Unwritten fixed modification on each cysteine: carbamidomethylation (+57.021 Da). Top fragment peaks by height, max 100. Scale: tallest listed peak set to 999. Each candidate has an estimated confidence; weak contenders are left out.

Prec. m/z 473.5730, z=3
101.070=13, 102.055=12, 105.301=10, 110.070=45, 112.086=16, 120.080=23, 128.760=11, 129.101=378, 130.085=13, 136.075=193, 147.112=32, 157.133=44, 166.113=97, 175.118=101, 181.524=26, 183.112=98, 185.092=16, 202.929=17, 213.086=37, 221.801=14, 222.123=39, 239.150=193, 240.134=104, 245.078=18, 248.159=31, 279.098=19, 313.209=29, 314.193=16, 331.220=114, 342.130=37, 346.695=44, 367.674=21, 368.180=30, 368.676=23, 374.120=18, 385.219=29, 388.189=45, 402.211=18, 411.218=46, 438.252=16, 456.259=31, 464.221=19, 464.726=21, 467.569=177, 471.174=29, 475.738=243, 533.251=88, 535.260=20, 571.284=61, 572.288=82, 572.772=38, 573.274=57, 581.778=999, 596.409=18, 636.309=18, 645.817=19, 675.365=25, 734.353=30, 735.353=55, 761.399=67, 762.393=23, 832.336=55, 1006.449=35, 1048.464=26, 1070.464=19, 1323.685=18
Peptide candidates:
#1 QKPDEEFVDRR [0.99]
Mods: none | Formula: C60H95N19O21 | Calculated monoisotopic mass: 1417.6950 Da | Precursor mass error: +1.5 ppm | Explained intensity: 60% | Bond coverage: 7 of 10 | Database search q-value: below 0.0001 | Source protein: Endoplasmic reticulum oxidoreductin, putative (TGME49_300380, S8G1J8)
Explained peaks: 101.07 [a1]; 102.06 [immonium E]; 112.09 [immonium R-NH3]; 120.08 [b2-H2O²⁺]; 166.11 [y2²⁺]; 175.12 [y1]; 185.09 [internal PD-CO]; 213.09 [internal PD]; 239.15 [b2-H2O]; 240.13 [b2-NH3]; 245.08 [internal DE]; 313.21 [y2-H2O]; 314.19 [y2-NH3]; 331.22 [y2]; 342.13 [internal PDE]; 346.70 [y5²⁺]; 374.12 [internal DEE]; 388.19 [y9³⁺]; 402.21 [y6-H2O²⁺]; 411.22 [y6²⁺]; 467.57 [parent-H2O³⁺]; 471.17 [internal PDEE]; 475.74 [y7²⁺]; 533.25 [y8²⁺]; 572.77 [y9-H2O²⁺]; 581.78 [y9²⁺]; 1048.46 [y8-NH3]

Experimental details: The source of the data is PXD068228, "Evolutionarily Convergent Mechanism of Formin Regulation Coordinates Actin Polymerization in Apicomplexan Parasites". organism=Toxoplasma gondii ME49. Recorded for this sample: strain: ME49; extract: in-gel tryptic digest. The peptides come from proteins digested with trypsin. These spectra were measured on Orbitrap Eclipse.